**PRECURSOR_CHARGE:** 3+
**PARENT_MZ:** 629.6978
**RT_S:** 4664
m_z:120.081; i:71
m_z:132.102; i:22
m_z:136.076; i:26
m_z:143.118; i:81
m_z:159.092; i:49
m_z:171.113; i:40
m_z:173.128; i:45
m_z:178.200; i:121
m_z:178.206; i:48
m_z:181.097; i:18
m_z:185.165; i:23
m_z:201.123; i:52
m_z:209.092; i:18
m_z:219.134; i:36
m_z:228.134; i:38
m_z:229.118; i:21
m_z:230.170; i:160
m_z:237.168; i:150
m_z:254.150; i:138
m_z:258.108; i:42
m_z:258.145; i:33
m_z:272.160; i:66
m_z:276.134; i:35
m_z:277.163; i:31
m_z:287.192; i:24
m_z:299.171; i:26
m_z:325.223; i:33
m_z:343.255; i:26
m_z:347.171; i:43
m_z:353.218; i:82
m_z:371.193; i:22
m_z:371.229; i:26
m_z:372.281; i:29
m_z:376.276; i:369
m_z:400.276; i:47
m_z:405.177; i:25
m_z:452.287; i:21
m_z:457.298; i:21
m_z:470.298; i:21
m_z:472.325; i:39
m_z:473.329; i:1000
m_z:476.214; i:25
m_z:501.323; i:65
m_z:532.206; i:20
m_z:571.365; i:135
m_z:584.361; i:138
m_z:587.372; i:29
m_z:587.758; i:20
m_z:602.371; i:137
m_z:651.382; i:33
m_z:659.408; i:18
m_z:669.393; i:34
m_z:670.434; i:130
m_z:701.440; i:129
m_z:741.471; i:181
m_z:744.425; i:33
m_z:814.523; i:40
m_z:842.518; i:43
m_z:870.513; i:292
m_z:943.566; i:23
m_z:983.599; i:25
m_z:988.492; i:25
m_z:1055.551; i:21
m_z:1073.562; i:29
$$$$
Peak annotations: 473.329 = y2, 376.276 = y1, 230.170 = cleaved tag, 237.168 = y2++, 584.361 = y3-H2O, 254.150 = b3-H2O, 602.371 = y3, 701.440 = y4, 353.218 = b4-H2O, 143.118 = a2, 120.081 = imm(F), 272.160 = b3, 201.123 = int(TV), 173.128 = int(TV-CO), 347.171 = int(QAF), 258.108 = int(QE), 171.113 = b2, 814.523 = y5, 228.134 = int(VQ), 276.134 = int(FQ), 669.393 = b7, 651.382 = b7-H2O, 1073.562 = b10, 299.171 = int(VQA), 371.229 = b4, 476.214 = int(AFQE), 405.177 = int(FQE), 943.566 = y6, 371.193 = int(QEL), 470.298 = b5, 1055.551 = b10-H2O, 229.118 = int(VE), 452.287 = b5-H2O
Top candidate: GLTVVQAFQELVEPK(tmt) - 0.99
Modified residues: a TMT 6/10/11-plex tag on K15
Elemental formula: C84[13C]4H144N19[15N]O25
Precursor mass error: -0.0 ppm
Explained intensity: 66%
Backbone bonds with an ion: 11 of 14
Protein's organism: Mus musculus
Neutral mass: 1886.072 Da
Order not shown by the fragments: G1-L2, Q6-A7, F8-Q9

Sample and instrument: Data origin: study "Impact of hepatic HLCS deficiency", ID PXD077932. Material from Mus musculus was analysed. Conditions of this sample: run type: fraction series; material: liver; genotype: Hlcs floxed; time: 24 h fasted; tmt mix: eGFP-injected control and iCre-injected Hlcs liver knockout; fraction: 5. The protease used was trypsin. These are HCD spectra acquired on Orbitrap Fusion Lumos.